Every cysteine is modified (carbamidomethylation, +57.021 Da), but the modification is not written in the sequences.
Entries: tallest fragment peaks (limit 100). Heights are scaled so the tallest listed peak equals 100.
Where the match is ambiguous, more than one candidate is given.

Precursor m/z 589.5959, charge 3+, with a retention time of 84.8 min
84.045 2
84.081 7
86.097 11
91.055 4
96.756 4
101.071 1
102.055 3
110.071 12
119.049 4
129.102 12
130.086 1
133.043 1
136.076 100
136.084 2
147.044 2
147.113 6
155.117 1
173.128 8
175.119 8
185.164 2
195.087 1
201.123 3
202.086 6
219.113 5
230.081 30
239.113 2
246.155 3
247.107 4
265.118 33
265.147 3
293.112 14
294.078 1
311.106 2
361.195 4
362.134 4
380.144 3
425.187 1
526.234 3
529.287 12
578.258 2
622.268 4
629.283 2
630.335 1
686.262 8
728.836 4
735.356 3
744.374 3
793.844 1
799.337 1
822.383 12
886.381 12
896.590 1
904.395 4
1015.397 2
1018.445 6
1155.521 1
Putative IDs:
1) YM[Oxidation]TVTHNCNTPWAR (99%)
Precursor error: -0.3 ppm
Cleavages seen: 9 of 13
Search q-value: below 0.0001
Protein: Dipeptidase (TRIADDRAFT_63860, B3RVF6)
Observed mass: 1765.766 Da
Labelled peaks:
175.119  y1
246.155  y2
529.287  y4
265.147  y4 2+
630.335  y5
744.374  y6
904.395  y7
1018.445  y8
1155.521  y9
578.258  y9 2+
728.836  y12 2+
311.106  b2
793.844  y13-NH3 2+
247.107  b2-CH4SO
173.128  internal TV-CO
201.123  internal TV
239.113  internal TH
110.071  imm(H)
133.043  imm(C(cam))
136.076  imm(Y)
Probable co-eluting peptide: YESLCTM[Oxidation]MK [z=2] - y1 147.113, b2 293.112, b3 380.144, y3 425.187, y4 526.234, y5 686.262, y7 886.381

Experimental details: The sample material stems from Trichoplax sp. H2. Conditions of this sample: material: whole animals. Proteolysis: trypsin. Instrument used: Q Exactive. Fragmentation used: HCD.